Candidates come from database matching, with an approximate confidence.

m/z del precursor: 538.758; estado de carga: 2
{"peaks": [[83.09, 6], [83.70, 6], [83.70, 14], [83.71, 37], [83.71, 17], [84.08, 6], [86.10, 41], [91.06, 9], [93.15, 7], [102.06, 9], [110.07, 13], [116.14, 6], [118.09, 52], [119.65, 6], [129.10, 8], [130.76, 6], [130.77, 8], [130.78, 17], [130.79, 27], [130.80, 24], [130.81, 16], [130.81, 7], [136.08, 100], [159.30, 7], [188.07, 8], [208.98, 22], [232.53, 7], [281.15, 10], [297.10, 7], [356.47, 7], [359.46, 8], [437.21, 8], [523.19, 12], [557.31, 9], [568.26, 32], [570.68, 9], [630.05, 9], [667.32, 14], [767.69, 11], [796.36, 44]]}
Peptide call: ALDHMVEYV
Confidence: 99%
Modified residues: none
Molecular formula: C48H73N11O15S
Theoretical neutral mass: 1075.5008 Da
Bonds covered: 5 of 8
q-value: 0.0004
Source protein: Perilipin-3 (PLIN3, O60664)
Protein positions: 400-408
Neutral mass: 1075.501 Da
What each peak is:
86.10,Imm-L/I
102.06,Imm-E
110.07,Imm-H
118.09,y1
136.08,Imm-Y
281.15,y2
437.21,b4
568.26,b5
667.32,b6
796.36,b7

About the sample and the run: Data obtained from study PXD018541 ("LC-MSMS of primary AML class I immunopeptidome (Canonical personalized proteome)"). The sample material stems from Homo sapiens. Experimental condition: material: leukemic blasts; clinical group: acute myeloid leukemia; extract: MHC class I peptides. Prep note: protease digestion skipped. Mass spectrometer: Q Exactive HF.